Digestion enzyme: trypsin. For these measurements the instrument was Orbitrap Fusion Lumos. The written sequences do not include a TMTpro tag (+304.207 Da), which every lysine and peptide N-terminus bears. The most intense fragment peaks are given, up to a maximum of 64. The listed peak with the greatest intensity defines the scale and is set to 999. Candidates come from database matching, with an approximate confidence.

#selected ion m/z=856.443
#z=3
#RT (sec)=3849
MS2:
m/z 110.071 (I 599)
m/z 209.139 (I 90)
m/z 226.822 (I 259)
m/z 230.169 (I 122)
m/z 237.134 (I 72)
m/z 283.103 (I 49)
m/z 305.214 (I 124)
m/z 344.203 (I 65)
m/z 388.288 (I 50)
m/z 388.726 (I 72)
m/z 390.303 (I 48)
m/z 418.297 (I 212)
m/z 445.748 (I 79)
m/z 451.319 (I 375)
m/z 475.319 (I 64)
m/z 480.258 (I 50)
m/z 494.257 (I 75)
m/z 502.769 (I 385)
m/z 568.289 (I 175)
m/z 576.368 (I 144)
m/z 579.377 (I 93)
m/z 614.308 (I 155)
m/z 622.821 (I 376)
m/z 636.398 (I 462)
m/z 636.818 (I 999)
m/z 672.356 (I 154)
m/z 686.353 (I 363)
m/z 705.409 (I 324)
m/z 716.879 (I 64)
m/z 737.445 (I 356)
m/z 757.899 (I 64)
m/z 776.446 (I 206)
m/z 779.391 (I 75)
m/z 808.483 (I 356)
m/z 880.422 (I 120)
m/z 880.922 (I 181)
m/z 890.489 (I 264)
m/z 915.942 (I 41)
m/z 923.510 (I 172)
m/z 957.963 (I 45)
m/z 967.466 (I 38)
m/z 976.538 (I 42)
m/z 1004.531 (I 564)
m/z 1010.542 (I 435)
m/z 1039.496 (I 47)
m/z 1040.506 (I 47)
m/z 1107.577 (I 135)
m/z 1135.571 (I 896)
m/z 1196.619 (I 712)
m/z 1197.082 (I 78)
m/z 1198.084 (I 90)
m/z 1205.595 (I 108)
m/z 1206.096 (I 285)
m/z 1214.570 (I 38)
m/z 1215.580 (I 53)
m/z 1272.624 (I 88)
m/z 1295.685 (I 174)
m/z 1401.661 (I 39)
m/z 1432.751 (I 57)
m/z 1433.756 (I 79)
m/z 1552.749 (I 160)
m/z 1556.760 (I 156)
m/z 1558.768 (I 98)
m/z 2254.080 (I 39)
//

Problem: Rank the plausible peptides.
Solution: LGTQ[Deamidated]ANNMHVWSDATGQK - 99%

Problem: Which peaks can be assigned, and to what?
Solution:
110.071,imm H
209.139,int(HV-CO)
237.134,int(HV)
305.214,intact tag
390.303,a1
418.297,b1
451.319,y1
475.319,b2
576.368,b3
579.377,y2
636.398,y3
636.818,b9++
686.353,b10++
705.409,b4
716.879,y10++
737.445,y4
776.446,b5
779.391,b11++
808.483,y5
880.422,b13++
880.922,b13++ isotope
890.489,b6
915.942,b14++
923.510,y6
976.538,a7
1004.531,b7
1010.542,y7
1107.577,a8
1135.571,b8
1196.619,y8
1272.624,b9
1295.685,y9
1432.751,y10
1433.756,y10 isotope

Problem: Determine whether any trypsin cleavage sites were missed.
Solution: No.

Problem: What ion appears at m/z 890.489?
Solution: Peak m/z 890.489 -> b6: the first 6 residues (LGTQAN), charge 1+.